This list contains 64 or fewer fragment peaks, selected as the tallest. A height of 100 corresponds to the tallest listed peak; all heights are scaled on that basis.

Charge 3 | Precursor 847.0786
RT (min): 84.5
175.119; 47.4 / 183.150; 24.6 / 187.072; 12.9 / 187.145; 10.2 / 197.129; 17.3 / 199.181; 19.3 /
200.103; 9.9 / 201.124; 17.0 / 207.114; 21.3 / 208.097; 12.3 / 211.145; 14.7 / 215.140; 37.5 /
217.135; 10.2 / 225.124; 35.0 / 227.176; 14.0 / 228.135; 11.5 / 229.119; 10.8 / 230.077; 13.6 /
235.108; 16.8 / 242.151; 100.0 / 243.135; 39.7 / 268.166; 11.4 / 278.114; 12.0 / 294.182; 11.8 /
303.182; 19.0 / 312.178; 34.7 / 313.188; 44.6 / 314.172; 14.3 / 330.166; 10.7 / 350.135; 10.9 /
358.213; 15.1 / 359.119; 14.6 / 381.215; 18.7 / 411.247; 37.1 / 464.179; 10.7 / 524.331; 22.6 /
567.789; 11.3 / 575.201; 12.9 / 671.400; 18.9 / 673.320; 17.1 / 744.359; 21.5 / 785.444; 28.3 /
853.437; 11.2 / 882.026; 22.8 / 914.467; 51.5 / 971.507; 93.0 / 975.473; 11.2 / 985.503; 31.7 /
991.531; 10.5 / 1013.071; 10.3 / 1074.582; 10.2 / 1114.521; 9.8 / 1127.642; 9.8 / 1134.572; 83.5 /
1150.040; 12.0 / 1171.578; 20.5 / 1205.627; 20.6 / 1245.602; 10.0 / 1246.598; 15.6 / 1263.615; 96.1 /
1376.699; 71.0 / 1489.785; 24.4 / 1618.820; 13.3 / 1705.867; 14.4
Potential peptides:
  LQAYNDESEIIEYGENFIVHR | 99%
PTMs: none | Theoretical neutral mass: 2538.2027 Da | Error: +4.4 ppm | Backbone bonds with an ion: 16 of 20 | Stretches of unproven order: L1-Q2, Y4-N5, D6-E7, G14-E15
Annotated peaks:
175.119	y1
312.178	y2
411.247	y3
524.331	y4
671.400	y5
785.444	y6
971.507	y8
1134.572	y9
567.789	y9(2+)
1263.615	y10
1376.699	y11
1489.785	y12
1618.820	y13
1705.867	y14
853.437	y14(2+)
975.473	y16(2+)
242.151	b2
313.188	b3
1245.602	y10-18
1246.598	y10-17
225.124	b2-17
187.072	internal-GE
199.181	internal-II-28
200.103	internal-QA
207.114	internal-AY-28
215.140	internal-EI-28
227.176	internal-II
230.077	internal-ND
235.108	internal-AY
243.135	internal-EI
278.114	internal-YN
330.166	internal-SEI
350.135	internal-EYG
359.119	internal-NDE
464.179	internal-AYND

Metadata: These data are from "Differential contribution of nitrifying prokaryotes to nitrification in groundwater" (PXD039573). The study asks how complete ammonia oxidizers (comammox Nitrospira), ammonia-oxidizing bacteria and archaea contribute to nitrification in oligotrophic carbonate-rock groundwater with different ammonium and oxygen levels. Metaproteomics of filtered groundwater biomass from four wells (oxic and oxygen-deficient aquifers) was used to confirm in situ expression of nitrification proteins, alongside qPCR, amplicon, metagenomic and 15N-incubation data. The sample: material: groundwater filter biomass (0.2 µm); setting: karstic carbonate rock aquifer groundwater; extract: phenol-chloroform protein extract, in-gel tryptic digest. Protein cleavage by trypsin. Instrument: Q Exactive HF (fragmentation by HCD).